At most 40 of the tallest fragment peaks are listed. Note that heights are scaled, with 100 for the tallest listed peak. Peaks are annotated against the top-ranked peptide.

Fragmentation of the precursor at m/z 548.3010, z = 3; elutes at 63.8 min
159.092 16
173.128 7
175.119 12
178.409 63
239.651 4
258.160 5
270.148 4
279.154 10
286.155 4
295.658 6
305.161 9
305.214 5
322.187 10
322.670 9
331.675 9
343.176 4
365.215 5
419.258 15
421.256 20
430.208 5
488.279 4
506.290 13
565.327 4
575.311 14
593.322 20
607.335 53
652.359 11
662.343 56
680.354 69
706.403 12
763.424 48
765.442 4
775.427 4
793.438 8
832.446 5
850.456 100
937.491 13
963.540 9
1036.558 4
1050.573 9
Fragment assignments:
175.12	y1+ +R
322.19	y2+ +F
421.26	y3+ +V
607.34	y4+ +W
706.40	y5+ +V
763.42	y6+ +G
850.46	y7+ +S
963.54	y8+ +I
1050.57	y9+ +S
419.26	b1+ +[+304.2071]-N
506.29	b2+ +S
593.32	b3+ +S
680.35	b4+ +S
793.44	b5+ +I
937.49	b7+ +SG
1036.56	b8+ +V
305.16	y2-NH3+
295.66	y4-NH3++
832.45	y7-H2O+
488.28	b2-H2O+
575.31	b3-H2O+
662.34	b4-H2O+
775.43	b5-H2O+
565.33	a3+
652.36	a4+
765.44	a5+
258.16	VW-CO internal
286.16	VW internal
343.18	GVW internal
430.21	SGVW internal
159.09	Imm-W
305.21	tag ion
Peptide candidates: {"[+304.2071]-NSSSISGVWVFR": "99%"}
Elemental formula: C68[13C]7H116N18[15N]2O21 | Theoretical neutral mass: 1641.8799 Da | Explained intensity: 84% | Cleavages seen: 11 of 11 | Protein match: Elongation factor 1-gamma (EEF1G, P26641) | Residues: 367-378 | Species: Homo sapiens | Cleavage: one end was not made by the enzyme | Stretches of unproven order: none

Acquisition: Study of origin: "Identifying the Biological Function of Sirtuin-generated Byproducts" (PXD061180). The sample comes from Homo sapiens. Sample conditions: strain: HCT116; material: cell lysate; extract: soluble fraction after 48-58 °C heat gradient; multiplexed treatments: water control, O-acetyl-ADP-ribose, ADP-ribose, nicotinamide, NAD, AMP (1 mM each). Protease used: trypsin. Instrument: Orbitrap Fusion Lumos; fragmentation: HCD.